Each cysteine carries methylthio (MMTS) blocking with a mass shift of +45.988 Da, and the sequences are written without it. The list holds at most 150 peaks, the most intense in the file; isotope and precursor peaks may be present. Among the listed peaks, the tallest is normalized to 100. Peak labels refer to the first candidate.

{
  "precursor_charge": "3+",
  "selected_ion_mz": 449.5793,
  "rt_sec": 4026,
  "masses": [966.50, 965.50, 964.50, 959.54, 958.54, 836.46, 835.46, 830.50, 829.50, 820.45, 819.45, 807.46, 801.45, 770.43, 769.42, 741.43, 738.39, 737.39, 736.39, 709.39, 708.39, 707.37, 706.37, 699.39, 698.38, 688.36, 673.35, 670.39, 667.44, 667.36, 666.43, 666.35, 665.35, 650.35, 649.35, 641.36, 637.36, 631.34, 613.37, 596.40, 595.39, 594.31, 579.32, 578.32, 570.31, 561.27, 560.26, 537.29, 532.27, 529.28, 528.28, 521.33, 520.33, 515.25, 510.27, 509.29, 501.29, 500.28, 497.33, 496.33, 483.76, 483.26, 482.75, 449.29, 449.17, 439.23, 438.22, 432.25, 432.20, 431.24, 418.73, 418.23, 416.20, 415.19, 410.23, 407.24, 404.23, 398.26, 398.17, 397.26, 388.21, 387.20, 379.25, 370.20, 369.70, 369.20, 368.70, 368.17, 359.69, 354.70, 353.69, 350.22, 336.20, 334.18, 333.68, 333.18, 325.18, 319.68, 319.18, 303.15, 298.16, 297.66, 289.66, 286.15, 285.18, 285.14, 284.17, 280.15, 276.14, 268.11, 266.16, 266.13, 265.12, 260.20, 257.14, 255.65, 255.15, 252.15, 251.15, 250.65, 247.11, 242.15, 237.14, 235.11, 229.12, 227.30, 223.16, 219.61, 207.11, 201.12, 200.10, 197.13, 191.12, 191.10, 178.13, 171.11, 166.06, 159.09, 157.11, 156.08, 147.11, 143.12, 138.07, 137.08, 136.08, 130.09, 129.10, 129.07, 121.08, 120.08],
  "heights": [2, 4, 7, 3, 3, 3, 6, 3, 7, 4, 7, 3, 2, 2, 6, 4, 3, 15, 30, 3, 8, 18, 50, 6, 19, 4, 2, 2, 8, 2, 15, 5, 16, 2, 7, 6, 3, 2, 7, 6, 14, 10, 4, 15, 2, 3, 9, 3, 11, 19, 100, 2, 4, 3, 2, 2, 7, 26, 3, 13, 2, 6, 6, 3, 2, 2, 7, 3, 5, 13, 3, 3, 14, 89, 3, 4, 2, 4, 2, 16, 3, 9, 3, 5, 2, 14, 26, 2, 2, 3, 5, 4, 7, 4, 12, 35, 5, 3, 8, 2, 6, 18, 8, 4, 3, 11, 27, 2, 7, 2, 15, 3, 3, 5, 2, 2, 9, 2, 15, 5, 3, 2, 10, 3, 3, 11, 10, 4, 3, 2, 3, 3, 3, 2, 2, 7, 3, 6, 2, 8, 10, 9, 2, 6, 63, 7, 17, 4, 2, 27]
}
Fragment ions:
| m/z | ion |
|---|---|
| 120.08 | immonium F |
| 121.08 | immonium F M+1 |
| 129.10 | y1-18 |
| 130.09 | y1-17 |
| 147.11 | y1 |
| 242.15 | LGA internal |
| 266.16 | y2-18 |
| 276.14 | GAF internal |
| 284.17 | y2 |
| 285.18 | y2 M+1 |
| 286.15 | b2 |
| 289.66 | y4^2 |
| 325.18 | y5^2 |
| 353.69 | y6^2 |
| 387.20 | a3 |
| 388.21 | a3 M+1 |
| 398.17 | b3-17 |
| 410.23 | y7^2 |
| 415.19 | b3 |
| 416.20 | b3 M+1 |
| 431.24 | y3 |
| 432.20 | FFH internal |
| 432.25 | y3 M+1 |
| 500.28 | a4 |
| 501.29 | a4 M+1 |
| 510.27 | b4-18 |
| 528.28 | b4 |
| 529.28 | b4 M+1 |
| 578.32 | y4 |
| 579.32 | y4 M+1 |
| 613.37 | a5 |
| 641.36 | b5 |
| 649.35 | y5 |
| 650.35 | y5 M+1 |
| 670.39 | a6 |
| 698.38 | b6 |
| 699.39 | b6 M+1 |
| 706.37 | y6 |
| 707.37 | y6 M+1 |
| 741.43 | a7 |
| 769.42 | b7 |
| 770.43 | b7 M+1 |
| 819.45 | y7 |
| 820.45 | y7 M+1 |
Shortlist:
1. REEILGAFFHK | 0.99
Calculated monoisotopic mass: 1345.7143 Da; Explained intensity: 46%; Bonds covered: 9 of 10

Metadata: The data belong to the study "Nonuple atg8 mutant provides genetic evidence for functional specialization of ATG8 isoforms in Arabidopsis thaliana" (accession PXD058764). In terms of species, the sample is from Arabidopsis thaliana. Sample details: strain: Col-0; material: seedlings, 7-day-old; extract: streptavidin pull-down of biotinylated proteins, on-bead trypsin digest. The sample was digested using trypsin. How were the spectra acquired? On Orbitrap Exploris 480, using HCD.